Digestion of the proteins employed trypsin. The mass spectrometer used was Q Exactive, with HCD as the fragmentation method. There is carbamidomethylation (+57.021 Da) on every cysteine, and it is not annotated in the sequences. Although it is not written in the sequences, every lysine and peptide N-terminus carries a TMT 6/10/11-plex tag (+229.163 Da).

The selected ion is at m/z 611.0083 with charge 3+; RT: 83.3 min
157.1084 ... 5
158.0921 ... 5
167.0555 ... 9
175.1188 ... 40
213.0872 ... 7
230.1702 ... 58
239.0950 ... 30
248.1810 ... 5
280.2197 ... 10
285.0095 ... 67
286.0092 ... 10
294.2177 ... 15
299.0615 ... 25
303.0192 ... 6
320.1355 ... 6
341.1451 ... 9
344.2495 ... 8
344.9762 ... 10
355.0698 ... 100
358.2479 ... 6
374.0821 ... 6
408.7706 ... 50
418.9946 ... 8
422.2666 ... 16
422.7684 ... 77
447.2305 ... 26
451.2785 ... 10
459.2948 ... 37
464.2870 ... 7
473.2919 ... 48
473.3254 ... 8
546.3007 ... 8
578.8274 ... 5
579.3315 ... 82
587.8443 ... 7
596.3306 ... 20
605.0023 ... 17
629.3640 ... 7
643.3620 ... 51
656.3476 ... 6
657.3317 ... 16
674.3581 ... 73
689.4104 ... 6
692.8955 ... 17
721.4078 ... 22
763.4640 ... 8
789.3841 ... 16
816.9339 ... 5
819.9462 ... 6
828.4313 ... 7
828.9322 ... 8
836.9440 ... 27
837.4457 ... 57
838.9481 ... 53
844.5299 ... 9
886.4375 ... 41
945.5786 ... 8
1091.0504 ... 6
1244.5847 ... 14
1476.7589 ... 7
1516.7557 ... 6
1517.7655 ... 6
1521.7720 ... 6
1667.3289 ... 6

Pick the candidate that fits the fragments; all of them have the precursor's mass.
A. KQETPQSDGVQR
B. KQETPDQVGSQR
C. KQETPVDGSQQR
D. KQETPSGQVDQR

B
The b and y ion matches total 11 for A, 17 for B, 10 for C and 10 for D.

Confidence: secure, 99%
Annotated peaks:
- y1, 175.1188
- y4, 447.2305
- y5, 546.3007
- y6, 674.3581
- y7, 789.3841
- y8, 886.4375
- y11, 1244.5847
- b1++, 294.2177
- b2++, 358.2479
- b3, 844.5299
- b3++, 422.7684
- b4, 945.5786
- b4++, 473.2919
- b6++, 579.3315
- b7++, 643.3620
- b8++, 692.8955
- b9++, 721.4078
- y1-H2O, 157.1084
- y1-NH3, 158.0921
- y6-H2O, 656.3476
- y6-NH3, 657.3317
- b4-H2O++, 464.2870
- b11-H2O++, 819.9462
- precursor-H2O+++, 605.0023
- int(PD), 213.0872
- int(PDQ), 341.1451
- intact tag, 230.1702